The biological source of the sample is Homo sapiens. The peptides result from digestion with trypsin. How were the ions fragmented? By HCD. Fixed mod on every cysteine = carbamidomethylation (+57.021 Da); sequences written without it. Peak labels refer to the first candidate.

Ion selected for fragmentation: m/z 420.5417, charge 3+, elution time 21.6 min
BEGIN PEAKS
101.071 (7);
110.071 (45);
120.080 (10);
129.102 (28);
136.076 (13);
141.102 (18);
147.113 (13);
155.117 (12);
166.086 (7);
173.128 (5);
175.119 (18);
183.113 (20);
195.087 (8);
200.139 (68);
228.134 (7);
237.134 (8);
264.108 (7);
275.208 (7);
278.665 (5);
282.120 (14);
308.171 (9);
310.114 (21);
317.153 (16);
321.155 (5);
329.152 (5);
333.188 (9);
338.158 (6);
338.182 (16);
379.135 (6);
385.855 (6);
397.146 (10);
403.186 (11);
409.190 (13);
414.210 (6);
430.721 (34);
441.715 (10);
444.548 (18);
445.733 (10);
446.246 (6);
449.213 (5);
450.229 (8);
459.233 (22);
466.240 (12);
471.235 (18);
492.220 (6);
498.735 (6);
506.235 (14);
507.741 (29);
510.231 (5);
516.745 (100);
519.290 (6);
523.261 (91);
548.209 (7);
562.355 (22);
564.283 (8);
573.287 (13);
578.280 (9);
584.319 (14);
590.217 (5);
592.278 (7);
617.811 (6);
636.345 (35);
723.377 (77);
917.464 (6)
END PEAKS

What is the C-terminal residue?
R = arginine.

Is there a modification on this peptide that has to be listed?
Yes, namely deamidation on N3.

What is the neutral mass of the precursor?
Evaluating 3 × (m/z − 1.00728) gives 1258.603 Da.

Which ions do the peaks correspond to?
y_1 (175.119); y_2 (338.182); y_3 (466.240); y_4 (523.261); y_5 (636.345); y_6 (723.377); y_7 2+ (430.721); y_8 (917.464); y_8 2+ (459.233); y_9 2+ (516.745); y_10 2+ (573.287); b_2 (228.134); y_2-NH3 (321.155); y_3-NH3 (449.213); y_4-NH3 (506.235); y_8-H2O 2+ (450.229); y_9-H2O 2+ (507.741); y_10-H2O 2+ (564.283); a_2 (200.139); internal GH (195.087); internal GHS-H2O (264.108); internal GHS (282.120); internal N(+0.98)GH (310.114); internal N(+0.98)GHS (397.146); imm(Q) (101.071); imm(H) (110.071); imm(Y) (136.076)

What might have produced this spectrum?
  NLN(+0.98)GHSIGQYR (confidence 99%)